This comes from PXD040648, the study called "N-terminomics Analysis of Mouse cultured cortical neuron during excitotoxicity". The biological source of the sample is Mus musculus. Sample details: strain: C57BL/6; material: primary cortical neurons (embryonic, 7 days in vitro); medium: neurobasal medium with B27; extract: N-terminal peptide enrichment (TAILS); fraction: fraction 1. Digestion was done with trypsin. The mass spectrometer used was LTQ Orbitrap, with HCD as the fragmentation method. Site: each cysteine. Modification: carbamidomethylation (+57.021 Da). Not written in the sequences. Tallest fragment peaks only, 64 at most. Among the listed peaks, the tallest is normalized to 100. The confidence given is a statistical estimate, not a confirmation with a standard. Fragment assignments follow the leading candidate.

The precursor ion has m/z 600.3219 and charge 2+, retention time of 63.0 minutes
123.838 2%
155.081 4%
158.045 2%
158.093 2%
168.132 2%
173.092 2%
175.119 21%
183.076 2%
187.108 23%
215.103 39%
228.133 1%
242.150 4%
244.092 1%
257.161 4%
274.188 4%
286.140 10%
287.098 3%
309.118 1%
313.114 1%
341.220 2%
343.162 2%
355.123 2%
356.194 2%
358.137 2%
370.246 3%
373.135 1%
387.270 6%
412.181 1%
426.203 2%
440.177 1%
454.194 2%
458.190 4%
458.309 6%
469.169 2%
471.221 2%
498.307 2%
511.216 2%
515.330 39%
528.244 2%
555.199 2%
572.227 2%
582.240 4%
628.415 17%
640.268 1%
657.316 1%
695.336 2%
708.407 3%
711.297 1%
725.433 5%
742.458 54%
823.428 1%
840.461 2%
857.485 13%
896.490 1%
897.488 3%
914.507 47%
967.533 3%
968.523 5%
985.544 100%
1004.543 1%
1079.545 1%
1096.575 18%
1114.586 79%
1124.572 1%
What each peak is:
ion	m/z
y1	175.119
y2	274.188
y3	387.270
y4	458.309
y5	515.330
y6	628.415
y7	742.458
y8	857.485
y9	914.507
y10	985.544
b2	215.103
b3	286.140
b4	343.162
b5	458.190
b6	572.227
y1-NH3	158.093
y2-NH3	257.161
y3-NH3	370.246
y5-NH3	498.307
y7-NH3	725.433
y8-NH3	840.461
y9-H2O	896.490
y9-NH3	897.488
y10-H2O	967.533
y10-NH3	968.523
b5-H2O	440.177
a2	187.108
int(NL)	228.133
int(LGA)	242.150
int(AGD)	244.092
int(GDN)	287.098
int(GALV)	341.220
int(NLGA)	356.194
int(AGDN)	358.137
Interpretation: AE(me)AGDNLGALVR - 75%